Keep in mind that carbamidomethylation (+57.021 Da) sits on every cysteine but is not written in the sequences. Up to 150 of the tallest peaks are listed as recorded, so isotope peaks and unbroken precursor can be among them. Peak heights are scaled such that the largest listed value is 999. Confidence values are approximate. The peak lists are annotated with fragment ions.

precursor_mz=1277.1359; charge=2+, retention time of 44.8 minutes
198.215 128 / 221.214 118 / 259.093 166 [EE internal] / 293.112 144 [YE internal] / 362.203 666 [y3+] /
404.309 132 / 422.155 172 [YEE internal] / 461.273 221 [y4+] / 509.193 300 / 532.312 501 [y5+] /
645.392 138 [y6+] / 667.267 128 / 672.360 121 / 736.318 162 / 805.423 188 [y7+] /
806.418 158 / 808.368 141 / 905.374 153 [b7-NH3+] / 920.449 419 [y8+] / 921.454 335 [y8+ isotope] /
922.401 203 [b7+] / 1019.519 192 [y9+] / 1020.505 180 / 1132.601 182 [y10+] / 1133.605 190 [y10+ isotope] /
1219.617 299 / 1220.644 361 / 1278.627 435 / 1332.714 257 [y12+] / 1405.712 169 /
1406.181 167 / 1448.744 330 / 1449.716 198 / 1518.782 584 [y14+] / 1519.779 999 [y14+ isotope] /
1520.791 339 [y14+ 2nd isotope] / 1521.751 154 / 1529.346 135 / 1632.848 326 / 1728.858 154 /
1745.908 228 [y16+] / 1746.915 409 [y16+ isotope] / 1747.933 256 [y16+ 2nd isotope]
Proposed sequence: WSYEEINIADLSLVDCIAVSQK, 99%
Bonds covered: 12 of 21
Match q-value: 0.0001
Precursor neutral mass: 2552.257 Da
Order not shown by the fragments: W1-I6, A9-D10, L11-S12, S20-K22

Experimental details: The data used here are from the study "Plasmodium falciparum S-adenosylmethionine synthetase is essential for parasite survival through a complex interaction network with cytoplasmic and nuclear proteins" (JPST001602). Sample details: organism: Plasmodium falciparum; strain: NF54; extract: streptavidin pull-down of biotinylated proteins; method: nanoLC-MS/MS Orbitrap Exploris 480 DDA positive mode. Protein digestion was performed with trypsin. The fragmentation method was HCD.